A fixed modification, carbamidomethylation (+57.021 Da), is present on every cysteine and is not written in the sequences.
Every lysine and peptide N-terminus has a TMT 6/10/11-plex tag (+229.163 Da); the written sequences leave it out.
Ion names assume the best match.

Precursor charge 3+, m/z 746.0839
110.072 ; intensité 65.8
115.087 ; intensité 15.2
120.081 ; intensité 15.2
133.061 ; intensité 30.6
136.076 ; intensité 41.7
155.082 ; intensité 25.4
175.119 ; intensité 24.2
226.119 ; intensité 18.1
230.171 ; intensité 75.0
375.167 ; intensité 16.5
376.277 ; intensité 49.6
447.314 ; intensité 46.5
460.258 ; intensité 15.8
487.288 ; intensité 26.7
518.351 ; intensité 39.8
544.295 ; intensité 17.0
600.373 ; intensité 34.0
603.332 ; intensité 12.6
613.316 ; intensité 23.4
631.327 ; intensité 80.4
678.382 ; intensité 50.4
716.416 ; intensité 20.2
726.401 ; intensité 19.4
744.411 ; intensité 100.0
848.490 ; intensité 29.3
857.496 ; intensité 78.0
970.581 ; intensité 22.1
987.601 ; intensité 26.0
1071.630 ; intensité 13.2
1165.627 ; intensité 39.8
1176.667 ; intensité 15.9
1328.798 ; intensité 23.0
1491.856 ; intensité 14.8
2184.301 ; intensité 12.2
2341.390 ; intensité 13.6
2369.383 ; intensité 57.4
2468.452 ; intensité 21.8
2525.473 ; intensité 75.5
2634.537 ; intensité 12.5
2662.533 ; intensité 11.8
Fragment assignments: 376.277 (y1 +K) | 447.314 (y2 +A) | 518.351 (y3 +A) | 678.382 (y4 +C) | 848.490 (y6 +GL) | 1165.627 (y9 +PGY) | 544.295 (b3 +EAN) | 631.327 (b4 +S) | 744.411 (b5 +I) | 857.496 (b6 +I) | 970.581 (b7 +I) | 1071.630 (b8 +T) | 613.316 (b4-H2O) | 726.401 (b5-H2O) | 603.332 (a4) | 716.416 (a5) | 155.082 (PG internal) | 375.167 (PGYG internal) | 136.076 (imm Y) | 230.171 (tag ion)
Proposed peptides:
  EANSIIITPGYGLCAAK, probability 0.99
Modified residues: only the fixed ones
Theoretical neutral mass: 2235.2339 Da
Mass error: -1.8 ppm
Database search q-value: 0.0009
Protein match: NAD(P) transhydrogenase, mitochondrial (NNT, Q13423)
Species: Homo sapiens
Measured neutral mass: 2235.230 Da

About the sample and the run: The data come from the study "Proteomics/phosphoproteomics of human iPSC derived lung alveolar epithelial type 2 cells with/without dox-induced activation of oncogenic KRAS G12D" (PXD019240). The sample analysed here came from Homo sapiens. Sample conditions: strain: iPSC line with NKX2-1 GFP and SFTPC tdTomato reporters; material: iPSC-derived alveolar epithelial type 2 cells; genotype: doxycycline-inducible KRAS G12D in AAVS1; extract: whole proteome; tmt mix: doxycycline vs vehicle. Enzymatic digestion was performed using trypsin. The data come from Q Exactive HF-X. Note that fragments of known charge are reported as if singly charged.